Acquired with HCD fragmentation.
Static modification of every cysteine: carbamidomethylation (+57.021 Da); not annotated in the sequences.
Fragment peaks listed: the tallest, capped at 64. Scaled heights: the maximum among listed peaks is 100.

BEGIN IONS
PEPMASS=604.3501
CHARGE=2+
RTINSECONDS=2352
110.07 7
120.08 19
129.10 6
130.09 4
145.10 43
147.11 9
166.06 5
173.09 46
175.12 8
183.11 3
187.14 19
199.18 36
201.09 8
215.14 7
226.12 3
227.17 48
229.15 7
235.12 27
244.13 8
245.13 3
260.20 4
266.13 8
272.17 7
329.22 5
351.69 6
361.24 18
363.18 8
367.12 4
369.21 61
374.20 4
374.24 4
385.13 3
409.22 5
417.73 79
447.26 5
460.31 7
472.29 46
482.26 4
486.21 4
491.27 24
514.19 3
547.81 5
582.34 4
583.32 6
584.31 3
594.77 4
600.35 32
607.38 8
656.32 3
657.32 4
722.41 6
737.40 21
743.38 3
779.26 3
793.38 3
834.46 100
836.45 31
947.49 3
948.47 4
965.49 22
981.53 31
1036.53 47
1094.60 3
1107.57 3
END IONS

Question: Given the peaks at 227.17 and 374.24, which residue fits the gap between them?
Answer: Gap: 147.07 | Match: phenylalanine (F) | Residue mass: 147.07

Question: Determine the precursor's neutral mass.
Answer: 1206.686 Da, found by subtracting 1.00728 from the m/z and multiplying the difference by 2.

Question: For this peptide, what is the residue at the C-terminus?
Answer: That is arginine (R).

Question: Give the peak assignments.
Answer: y1 +R at 175.12, y4 +PLS at 472.29, y5 +Q at 600.35, y6 +H at 737.40, y6^2+ at 369.21, y7 +P at 834.46, y7^2+ at 417.73, y8 +F at 981.53, y8^2+ at 491.27, y9 +L at 1094.60, y9^2+ at 547.81, b2 +IL at 227.17, b3 +F at 374.24, y2-NH3 at 245.13, y5-H2O at 582.34, y5-NH3 at 583.32, y7-NH3^2+ at 409.22, y8-H2O^2+ at 482.26, a2 at 199.18, QP internal at 226.12, PH internal at 235.12, HQ internal at 266.13, PHQ internal at 363.18, imm(H) at 110.07, imm(F) at 120.08

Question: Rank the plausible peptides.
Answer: ILFPHQPLSR
How sure: very strong

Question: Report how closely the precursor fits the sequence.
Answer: Calc. m/z 604.3509, error -1.4 ppm.